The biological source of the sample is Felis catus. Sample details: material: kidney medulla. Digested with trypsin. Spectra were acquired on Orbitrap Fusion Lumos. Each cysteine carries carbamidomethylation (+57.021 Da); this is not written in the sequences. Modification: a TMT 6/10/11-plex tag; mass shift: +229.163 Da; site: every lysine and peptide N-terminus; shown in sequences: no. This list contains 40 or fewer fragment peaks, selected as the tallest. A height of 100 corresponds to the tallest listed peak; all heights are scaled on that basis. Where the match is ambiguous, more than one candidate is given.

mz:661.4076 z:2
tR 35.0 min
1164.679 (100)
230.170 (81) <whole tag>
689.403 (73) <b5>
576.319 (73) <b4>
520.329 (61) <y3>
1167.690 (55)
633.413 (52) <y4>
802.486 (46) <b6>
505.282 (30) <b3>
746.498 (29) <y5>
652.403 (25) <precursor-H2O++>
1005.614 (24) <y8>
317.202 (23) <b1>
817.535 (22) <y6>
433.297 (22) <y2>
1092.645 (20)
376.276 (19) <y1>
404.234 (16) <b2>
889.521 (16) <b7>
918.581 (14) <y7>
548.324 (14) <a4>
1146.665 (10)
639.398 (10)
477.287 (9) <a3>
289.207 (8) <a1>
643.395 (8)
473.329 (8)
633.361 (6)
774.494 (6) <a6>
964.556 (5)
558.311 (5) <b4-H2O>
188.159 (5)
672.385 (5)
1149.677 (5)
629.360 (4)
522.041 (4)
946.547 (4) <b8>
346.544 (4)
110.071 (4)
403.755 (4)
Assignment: SSTAIISGK
P(correct): 0.99
Formula: C52[13C]8H106N12[15N]2O18
Theoretical neutral mass: 1320.8019 Da
Precursor mass error: -0.9 ppm
Explained intensity: 72%
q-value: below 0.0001
Protein: EGF-like domain-containing protein (LRP2, A0ABI8A380)